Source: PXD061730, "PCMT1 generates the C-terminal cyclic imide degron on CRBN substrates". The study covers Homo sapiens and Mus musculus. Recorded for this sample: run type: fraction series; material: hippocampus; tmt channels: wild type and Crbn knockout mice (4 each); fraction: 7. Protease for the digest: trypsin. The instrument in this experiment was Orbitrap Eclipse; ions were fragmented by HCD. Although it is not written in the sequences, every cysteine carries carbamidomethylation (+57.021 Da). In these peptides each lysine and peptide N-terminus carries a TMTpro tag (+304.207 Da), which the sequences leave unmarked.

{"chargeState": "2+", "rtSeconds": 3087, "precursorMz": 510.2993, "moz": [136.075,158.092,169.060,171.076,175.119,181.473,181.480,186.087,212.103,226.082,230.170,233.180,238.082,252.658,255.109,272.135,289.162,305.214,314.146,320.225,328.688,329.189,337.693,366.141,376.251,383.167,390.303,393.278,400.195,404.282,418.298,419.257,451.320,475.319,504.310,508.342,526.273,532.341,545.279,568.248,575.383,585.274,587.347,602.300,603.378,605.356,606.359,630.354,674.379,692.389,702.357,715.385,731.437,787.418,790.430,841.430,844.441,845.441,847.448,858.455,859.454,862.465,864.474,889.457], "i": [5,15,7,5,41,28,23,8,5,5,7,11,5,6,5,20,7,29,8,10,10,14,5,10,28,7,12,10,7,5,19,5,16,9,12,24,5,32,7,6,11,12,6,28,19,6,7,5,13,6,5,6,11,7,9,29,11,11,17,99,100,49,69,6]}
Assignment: IGGAQNR
Est. probability: 0.99
Runners-up: none in contention
Mods: only the fixed ones
Chemical formula: C36[13C]7H75N13[15N]2O13
Error: -0.4 ppm
Share of listed intensity explained: 28%
Backbone bonds with an ion: 6 of 6
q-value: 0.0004
Precursor neutral mass: 1018.584 Da
Fragment annotation: 158.092 (y1-NH3); 175.119 (y1); 186.087 (GGA internal); 272.135 (y2-NH3); 289.162 (y2); 305.214 (intact tag); 314.146 (AQN internal); 390.303 (a1); 400.195 (y3-NH3); 418.298 (b1); 475.319 (b2); 532.341 (b3); 545.279 (y5); 575.383 (a4); 585.274 (y6-NH3); 602.300 (y6); 603.378 (b4); 731.437 (b5)